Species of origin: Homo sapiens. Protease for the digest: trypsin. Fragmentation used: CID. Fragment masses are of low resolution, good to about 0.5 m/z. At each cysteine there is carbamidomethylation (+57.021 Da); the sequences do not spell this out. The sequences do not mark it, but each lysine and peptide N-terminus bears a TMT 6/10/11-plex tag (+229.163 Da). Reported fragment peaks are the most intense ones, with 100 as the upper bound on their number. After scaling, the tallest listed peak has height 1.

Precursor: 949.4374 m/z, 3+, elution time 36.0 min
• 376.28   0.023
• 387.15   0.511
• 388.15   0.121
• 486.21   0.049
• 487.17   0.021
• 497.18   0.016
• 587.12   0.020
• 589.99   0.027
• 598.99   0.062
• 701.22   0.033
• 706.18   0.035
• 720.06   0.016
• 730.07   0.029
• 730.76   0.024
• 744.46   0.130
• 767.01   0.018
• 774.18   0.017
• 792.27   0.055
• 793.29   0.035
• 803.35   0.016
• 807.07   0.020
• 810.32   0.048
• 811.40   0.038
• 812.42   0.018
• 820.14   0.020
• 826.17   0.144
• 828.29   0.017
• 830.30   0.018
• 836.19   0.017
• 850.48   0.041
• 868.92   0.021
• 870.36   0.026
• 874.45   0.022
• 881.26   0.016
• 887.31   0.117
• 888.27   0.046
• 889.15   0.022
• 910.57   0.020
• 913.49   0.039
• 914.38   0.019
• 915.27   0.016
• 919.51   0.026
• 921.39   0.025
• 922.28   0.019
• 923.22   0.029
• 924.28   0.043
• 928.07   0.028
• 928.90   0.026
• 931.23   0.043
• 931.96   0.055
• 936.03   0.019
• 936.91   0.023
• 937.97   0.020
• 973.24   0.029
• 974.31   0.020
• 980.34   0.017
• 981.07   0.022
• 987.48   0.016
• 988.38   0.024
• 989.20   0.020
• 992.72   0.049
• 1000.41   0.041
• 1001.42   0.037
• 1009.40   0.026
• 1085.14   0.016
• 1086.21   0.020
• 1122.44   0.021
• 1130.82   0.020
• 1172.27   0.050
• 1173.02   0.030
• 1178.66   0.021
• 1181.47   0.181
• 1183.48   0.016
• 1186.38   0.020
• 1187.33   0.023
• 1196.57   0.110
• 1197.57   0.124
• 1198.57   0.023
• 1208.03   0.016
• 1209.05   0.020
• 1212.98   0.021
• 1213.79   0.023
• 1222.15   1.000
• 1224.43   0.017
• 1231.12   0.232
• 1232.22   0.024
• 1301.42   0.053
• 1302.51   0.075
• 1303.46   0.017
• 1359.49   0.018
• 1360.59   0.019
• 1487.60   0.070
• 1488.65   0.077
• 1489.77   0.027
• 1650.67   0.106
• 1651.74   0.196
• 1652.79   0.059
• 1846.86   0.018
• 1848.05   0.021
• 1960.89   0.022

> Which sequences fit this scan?
CCGVTDYTDWYPVLGENTVPDR 99%

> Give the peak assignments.
y3	387.15
b18(2+)	1181.47
b11(2+)	826.17
b10(2+)	744.46
y3 iso1	388.15
y8	887.31
y11	1196.57
b11	1650.67
b10 iso1	1488.65
b10	1487.60
y11(2+)	598.99
b9	1301.42
y4	486.21
y8 iso1	888.27
b4	706.18
y6	701.22
y8-NH3	870.36
b12(2+)	874.45
y4 iso1	487.17

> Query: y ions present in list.
y3, y4, y6, y8 and y11.

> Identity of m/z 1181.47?
m/z 1181.47 is b18(2+): the first 18 residues (CCGVTDYTDWYPVLGENT), charge 2+.